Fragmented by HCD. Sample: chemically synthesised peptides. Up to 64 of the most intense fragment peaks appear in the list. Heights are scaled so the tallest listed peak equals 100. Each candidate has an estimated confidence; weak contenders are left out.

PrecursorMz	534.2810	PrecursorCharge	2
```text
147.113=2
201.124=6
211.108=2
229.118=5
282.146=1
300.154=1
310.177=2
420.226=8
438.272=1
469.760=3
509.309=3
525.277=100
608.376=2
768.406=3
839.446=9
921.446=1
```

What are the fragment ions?
mz,ion
147.113,y1
310.177,y2
438.272,y3
509.309,y4
608.376,y5
768.406,y6
839.446,y7
420.226,y7^2+
469.760,y8^2+
229.118,b2
300.154,b3
921.446,b8
211.108,b2-H2O
282.146,b3-H2O
201.124,a2
525.277,prec-H2O^2+

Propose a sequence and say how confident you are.
EVAC(+57.02)VAKYK [0.99]

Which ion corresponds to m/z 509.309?
m/z 509.309: y4, the last 4 residues (AKYK), charge 1+.

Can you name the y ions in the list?
y1, y2, y3, y4, y5, y6, y7 and y8.

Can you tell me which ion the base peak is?
The peak at m/z 525.277 is assigned to prec-H2O^2+, which represents the whole peptide after loss of water.